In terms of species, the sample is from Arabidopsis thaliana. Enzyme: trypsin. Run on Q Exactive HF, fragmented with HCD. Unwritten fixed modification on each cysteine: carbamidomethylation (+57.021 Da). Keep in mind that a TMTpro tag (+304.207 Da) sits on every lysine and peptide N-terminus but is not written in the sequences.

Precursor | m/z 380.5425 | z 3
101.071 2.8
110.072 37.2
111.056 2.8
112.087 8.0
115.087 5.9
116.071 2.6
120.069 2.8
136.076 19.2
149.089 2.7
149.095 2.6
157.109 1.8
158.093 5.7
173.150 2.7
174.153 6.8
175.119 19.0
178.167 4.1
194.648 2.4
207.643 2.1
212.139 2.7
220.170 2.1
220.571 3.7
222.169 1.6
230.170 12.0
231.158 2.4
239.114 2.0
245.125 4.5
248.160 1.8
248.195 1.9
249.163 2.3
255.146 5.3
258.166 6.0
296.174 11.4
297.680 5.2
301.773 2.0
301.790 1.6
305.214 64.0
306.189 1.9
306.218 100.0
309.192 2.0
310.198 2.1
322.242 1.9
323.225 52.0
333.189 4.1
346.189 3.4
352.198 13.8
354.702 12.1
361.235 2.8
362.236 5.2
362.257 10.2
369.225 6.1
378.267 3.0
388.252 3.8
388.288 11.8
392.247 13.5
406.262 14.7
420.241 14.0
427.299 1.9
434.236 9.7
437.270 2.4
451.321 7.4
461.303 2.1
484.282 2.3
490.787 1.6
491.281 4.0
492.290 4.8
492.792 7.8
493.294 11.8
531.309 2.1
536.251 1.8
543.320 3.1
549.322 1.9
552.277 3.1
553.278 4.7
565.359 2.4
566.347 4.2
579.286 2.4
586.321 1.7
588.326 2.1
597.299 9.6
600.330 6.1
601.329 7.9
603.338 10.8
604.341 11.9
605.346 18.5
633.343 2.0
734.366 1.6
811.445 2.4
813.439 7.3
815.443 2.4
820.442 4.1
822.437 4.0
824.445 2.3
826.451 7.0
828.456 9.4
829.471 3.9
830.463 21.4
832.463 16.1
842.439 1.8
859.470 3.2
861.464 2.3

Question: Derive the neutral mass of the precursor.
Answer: 1138.606 Da, the result of (m/z minus 1.00728) times 3.

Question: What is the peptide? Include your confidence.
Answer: THYTASR, good

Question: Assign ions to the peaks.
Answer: 305.214 (cleaved tag), 110.072 (imm. H), 136.076 (imm. Y), 175.119 (y_1), 406.262 (b_1), 434.236 (y_4), 597.299 (y_5), 112.087 (imm. R-NH3), 158.093 (y_1-NH3), 245.125 (y_2-NH3), 333.189 (y_3), 543.320 (b_2), 378.267 (a_1), 579.286 (y_5-H2O), 157.109 (y_1-H2O)

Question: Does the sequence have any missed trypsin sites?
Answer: There are none.